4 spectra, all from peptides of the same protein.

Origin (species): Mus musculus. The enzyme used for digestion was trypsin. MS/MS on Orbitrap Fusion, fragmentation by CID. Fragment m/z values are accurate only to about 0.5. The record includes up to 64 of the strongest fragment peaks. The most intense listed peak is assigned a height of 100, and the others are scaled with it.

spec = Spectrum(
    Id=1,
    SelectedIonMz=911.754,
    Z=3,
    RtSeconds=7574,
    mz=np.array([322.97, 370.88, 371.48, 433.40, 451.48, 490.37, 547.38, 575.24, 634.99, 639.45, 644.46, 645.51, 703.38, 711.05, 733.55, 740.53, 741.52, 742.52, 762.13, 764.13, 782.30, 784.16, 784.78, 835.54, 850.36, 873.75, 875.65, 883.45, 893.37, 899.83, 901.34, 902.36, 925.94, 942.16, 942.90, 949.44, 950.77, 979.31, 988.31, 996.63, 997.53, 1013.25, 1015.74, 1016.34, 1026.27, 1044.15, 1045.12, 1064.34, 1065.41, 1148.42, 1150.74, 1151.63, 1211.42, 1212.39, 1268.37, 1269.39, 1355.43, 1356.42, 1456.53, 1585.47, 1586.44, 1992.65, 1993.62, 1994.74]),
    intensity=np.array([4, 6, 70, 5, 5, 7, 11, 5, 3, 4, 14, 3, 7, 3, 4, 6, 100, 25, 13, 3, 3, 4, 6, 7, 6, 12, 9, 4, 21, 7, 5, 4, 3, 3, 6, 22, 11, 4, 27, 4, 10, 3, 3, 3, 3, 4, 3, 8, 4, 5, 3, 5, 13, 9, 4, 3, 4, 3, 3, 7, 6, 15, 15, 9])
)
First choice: VPAGQSYFVDFGSTEC(+57.02)SC(+57.02)PPGGGK(+229.16)
Confidence: 99%
What each peak is:
433.40: y2
490.37: y3
547.38: y4
644.46: y5
741.52: y6
371.48: y6^2
901.34: y7
451.48: y7^2
1148.42: y9
639.45: y10^2
733.55: y12^2
762.13: y13^2
835.54: y14^2
893.37: y15^2
703.38: b7
850.36: b8
949.44: b9
1064.34: b10
1211.42: b11
1268.37: b12
634.99: b12^2
1355.43: b13
1456.53: b14
873.75: b16^2
1992.65: b18
883.45: y7-H2O
645.51: y5 iso1
742.52: y6 iso1
902.36: y7 iso1
1065.41: b10 iso1
1212.39: b11 iso1
1269.39: b12 iso1
1356.42: b13 iso1
1993.62: b18 iso1

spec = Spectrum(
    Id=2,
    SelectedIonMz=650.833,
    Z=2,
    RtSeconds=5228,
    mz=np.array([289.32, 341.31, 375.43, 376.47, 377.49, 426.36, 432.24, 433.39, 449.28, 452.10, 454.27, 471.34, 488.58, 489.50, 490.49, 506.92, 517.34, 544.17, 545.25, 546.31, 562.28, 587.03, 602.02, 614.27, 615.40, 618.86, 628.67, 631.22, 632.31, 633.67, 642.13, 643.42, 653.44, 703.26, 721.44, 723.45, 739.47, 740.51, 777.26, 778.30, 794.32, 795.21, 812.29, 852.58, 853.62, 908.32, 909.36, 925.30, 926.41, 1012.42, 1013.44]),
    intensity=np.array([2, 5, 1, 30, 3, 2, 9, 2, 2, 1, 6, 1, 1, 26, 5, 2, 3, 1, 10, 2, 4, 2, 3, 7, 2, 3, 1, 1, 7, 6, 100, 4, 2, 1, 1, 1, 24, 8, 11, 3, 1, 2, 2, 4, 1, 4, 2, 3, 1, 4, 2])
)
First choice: QC(+57.02)C(+57.02)ISYLK(+229.16)
Confidence: 99%
What each peak is:
376.47: y1
489.50: y2
739.47: y4
852.58: y5
449.28: b3
562.28: b4
925.30: b7
432.24: b3-NH3
545.25: b4-NH3
632.31: b5-NH3
795.21: b6-NH3
908.32: b7-NH3
642.13: parent-H2O^2
377.49: y1 iso1
433.39: b3-NH3 iso1
490.49: y2 iso1
546.31: b4-NH3 iso1
740.51: y4 iso1
853.62: y5 iso1
909.36: b7-NH3 iso1
926.41: b7 iso1

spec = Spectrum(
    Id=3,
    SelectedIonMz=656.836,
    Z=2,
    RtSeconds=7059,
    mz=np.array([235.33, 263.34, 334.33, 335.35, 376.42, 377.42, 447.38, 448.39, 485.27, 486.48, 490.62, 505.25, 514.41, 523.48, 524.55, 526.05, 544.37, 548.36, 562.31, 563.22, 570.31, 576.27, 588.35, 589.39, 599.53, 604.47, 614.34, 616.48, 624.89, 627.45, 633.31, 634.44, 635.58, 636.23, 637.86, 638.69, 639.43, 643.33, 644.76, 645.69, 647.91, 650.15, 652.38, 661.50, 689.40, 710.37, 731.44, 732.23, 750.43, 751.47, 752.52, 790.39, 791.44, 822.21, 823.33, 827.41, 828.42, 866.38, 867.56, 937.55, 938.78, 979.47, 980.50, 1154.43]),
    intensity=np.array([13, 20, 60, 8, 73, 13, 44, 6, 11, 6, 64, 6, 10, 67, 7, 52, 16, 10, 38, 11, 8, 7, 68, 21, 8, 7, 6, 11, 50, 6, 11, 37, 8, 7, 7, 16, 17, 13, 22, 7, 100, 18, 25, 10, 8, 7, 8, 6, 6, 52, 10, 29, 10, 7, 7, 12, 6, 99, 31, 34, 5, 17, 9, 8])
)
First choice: DFALDVEM(+15.99)K(+229.16)
Confidence: 99%
What each peak is:
376.42: y1
523.48: y2
652.38: y3
751.47: y4
866.38: y5
979.47: y6
490.62: y6^2
526.05: y7^2
599.53: y8^2
263.34: b2
334.33: b3
447.38: b4
562.31: b5
661.50: b6
790.39: b7
937.55: b8
505.25: y2-H2O
544.37: b5-H2O
643.33: b6-H2O
235.33: a2
647.91: parent-H2O^2
377.42: y1 iso1
448.39: b4 iso1
524.55: y2 iso1
563.22: b5 iso1
752.52: y4 iso1
791.44: b7 iso1
867.56: y5 iso1
980.50: y6 iso1

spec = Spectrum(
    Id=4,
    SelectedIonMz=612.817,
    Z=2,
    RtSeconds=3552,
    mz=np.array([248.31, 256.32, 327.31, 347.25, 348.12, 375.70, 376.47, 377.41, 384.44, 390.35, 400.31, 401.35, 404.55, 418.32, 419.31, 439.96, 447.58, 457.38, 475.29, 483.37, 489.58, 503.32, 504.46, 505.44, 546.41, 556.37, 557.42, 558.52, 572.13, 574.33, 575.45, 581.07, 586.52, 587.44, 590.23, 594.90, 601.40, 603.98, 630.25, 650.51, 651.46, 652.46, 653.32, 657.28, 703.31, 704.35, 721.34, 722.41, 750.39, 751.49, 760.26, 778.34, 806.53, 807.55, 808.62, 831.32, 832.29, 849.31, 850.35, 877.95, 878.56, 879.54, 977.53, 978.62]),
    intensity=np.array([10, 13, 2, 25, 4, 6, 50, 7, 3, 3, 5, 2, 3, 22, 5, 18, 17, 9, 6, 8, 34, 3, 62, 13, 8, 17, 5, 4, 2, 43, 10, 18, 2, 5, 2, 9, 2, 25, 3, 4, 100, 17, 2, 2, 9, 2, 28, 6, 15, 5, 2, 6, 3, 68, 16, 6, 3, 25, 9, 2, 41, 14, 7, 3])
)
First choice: SC(+57.02)VAGVM(+15.99)GAK(+229.16)
Confidence: 99%
What each peak is:
376.47: y1
447.58: y2
504.46: y3
651.46: y4
807.55: y6
878.56: y7
439.96: y7^2
489.58: y8^2
248.31: b2
347.25: b3
418.32: b4
475.29: b5
574.33: b6
721.34: b7
778.34: b8
849.31: b9
400.31: b4-H2O
556.37: b6-H2O
703.31: b7-H2O
390.35: a4
750.39: y5 or a8
603.98: parent-H2O^2
377.41: y1 iso1
419.31: b4 iso1
505.44: y3 iso1
557.42: b6-H2O iso1
575.45: b6 iso1
652.46: y4 iso1
704.35: b7-H2O iso1
722.41: b7 iso1
808.62: y6 iso1
850.35: b9 iso1
879.54: y7 iso1

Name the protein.
Fibulin-2 (Fbln2, P37889).

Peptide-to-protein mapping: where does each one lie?
VPAGQSYFVDFGSTECSCPPGGGK (82-105), QCCISYLK (468-475), SCVAGVMGAK (478-487), DFALDVEMK (1190-1198).

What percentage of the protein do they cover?
4% coverage, from 51 of 1221 residues.